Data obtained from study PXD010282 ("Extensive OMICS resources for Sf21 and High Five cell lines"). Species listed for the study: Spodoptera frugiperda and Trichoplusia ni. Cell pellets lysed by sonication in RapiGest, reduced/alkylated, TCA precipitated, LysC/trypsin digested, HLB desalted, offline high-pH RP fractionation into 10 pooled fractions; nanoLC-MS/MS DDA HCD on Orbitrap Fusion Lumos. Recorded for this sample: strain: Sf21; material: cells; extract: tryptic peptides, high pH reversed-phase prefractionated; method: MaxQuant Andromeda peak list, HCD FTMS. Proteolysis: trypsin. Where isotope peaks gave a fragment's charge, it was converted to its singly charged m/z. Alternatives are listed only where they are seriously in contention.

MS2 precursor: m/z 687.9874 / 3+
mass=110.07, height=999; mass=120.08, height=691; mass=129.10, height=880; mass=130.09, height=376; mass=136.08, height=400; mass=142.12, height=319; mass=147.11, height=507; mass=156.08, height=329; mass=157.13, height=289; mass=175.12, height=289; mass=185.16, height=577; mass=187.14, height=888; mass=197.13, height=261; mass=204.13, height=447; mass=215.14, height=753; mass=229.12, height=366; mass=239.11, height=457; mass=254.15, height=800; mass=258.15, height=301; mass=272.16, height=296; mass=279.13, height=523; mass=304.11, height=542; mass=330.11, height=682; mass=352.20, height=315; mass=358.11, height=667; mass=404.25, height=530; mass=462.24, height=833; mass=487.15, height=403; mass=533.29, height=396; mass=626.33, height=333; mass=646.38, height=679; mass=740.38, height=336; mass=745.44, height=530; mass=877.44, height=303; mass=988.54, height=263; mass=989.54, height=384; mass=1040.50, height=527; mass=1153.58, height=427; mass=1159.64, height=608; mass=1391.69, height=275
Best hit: C[Pyro-carbamidomethyl]DVEAITHLYHNFGFQK
Chance of being right: 70%
Could also be: none close
Observed mass: 2060.940 Da
Matched peaks: 147.11 (y(1)+) | 626.33 (y(5)+) | 740.38 (y(6)+) | 877.44 (y(7)+) | 1040.50 (y(8)+) | 1153.58 (y(9)+) | 1391.69 (y(11)+) | 358.11 (b(3)+) | 487.15 (b(4)+) | 129.10 (y(1)-H2O+) | 130.09 (y(1)-NH3+) | 258.15 (y(2)-NH3+) | 462.24 (y(4)-NH3+) | 330.11 (a(3)+) | 187.14 (internal-IT-CO) | 197.13 (internal-IT-H2O) | 215.14 (internal-IT) | 229.12 (internal-VE) | 239.11 (internal-TH) | 352.20 (internal-ITH) | 110.07 (immonium H) | 120.08 (immonium F) | 136.08 (immonium Y)